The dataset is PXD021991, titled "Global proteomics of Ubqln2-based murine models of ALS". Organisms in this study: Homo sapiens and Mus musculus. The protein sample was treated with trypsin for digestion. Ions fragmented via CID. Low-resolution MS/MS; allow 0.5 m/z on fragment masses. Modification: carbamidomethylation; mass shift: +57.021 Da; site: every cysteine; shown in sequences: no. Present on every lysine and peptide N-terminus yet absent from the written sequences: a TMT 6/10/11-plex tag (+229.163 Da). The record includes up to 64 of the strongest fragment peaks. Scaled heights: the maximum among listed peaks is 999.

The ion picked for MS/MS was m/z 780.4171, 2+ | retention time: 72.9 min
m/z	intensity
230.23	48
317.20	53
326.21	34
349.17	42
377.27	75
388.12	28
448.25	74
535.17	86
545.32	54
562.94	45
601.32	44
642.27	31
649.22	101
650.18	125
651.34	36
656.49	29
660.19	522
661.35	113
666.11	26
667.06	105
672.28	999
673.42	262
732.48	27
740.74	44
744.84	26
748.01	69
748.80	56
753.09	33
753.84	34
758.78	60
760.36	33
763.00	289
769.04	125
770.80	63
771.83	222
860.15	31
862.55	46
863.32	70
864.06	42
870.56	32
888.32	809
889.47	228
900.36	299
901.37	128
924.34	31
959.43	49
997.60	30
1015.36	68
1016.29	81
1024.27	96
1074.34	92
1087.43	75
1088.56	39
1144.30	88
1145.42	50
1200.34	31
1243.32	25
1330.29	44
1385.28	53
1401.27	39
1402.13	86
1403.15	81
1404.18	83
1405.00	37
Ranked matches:
1) SVEDIDAGAIGQR (prob. 0.99)
Mods: only the fixed ones; Formula: C62[13C]4H111N18[15N]O24; Monoisotopic mass: 1558.8154 Da; Share of listed intensity explained: 58%; Bonds covered: 8 of 12; Specificity: one end was not made by the enzyme
Matched peaks: {"601.32": "y6", "672.28": "y7", "900.36": "y9", "1015.36": "y10", "1144.30": "y11", "317.20": "b1", "545.32": "b3", "660.19": "b4", "888.32": "b6", "959.43": "b7", "1016.29": "b8", "1087.43": "b9", "642.27": "b4-H2O", "388.12": "a2", "661.35": "b4 13C", "673.42": "y7 13C", "889.47": "b6 13C", "901.37": "y9 13C", "1088.56": "b9 13C", "1145.42": "y11 13C"}